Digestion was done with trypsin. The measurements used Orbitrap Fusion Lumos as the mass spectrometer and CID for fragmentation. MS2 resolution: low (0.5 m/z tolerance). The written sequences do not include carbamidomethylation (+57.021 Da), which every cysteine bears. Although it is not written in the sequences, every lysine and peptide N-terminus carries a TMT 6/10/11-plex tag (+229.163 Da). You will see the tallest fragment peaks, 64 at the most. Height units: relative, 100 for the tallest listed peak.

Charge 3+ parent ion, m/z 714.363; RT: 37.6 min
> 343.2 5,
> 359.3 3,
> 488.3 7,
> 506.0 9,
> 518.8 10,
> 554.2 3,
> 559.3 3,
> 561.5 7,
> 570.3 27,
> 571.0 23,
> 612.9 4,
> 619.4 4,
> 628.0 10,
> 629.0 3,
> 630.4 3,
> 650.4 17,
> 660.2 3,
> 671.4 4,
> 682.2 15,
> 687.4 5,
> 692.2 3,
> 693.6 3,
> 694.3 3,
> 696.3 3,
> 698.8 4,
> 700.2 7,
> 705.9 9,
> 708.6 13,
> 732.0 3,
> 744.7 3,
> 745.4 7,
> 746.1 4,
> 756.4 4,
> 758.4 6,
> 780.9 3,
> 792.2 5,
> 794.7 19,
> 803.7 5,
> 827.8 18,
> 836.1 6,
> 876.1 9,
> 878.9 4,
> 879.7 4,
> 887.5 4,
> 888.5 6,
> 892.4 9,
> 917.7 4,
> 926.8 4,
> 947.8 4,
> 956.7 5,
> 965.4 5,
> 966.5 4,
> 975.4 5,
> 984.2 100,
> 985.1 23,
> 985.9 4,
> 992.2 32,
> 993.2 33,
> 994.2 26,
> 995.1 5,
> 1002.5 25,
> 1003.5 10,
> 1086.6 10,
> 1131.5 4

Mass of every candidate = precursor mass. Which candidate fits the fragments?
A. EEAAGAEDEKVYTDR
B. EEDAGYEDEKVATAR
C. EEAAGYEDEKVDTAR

Option A. Totals of matched b and y ions: 23 for A, 7 for B and 11 for C.

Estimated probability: 99%
Labelled peaks: [(554.2, "y4"), (506.0, "y6(2+)"), (570.3, "y7(2+)"), (628.0, "y8(2+)"), (756.4, "y11(2+)"), (827.8, "y13(2+)"), (892.4, "y14(2+)"), (359.3, "b1"), (488.3, "b2"), (559.3, "b3"), (630.4, "b4"), (687.4, "b5"), (758.4, "b6"), (887.5, "b7"), (1002.5, "b8"), (1131.5, "b9"), (794.7, "b11(2+)"), (876.1, "b12(2+)"), (984.2, "b14(2+)"), (708.6, "p-H2O(3+)"), (1003.5, "b8 isotope")]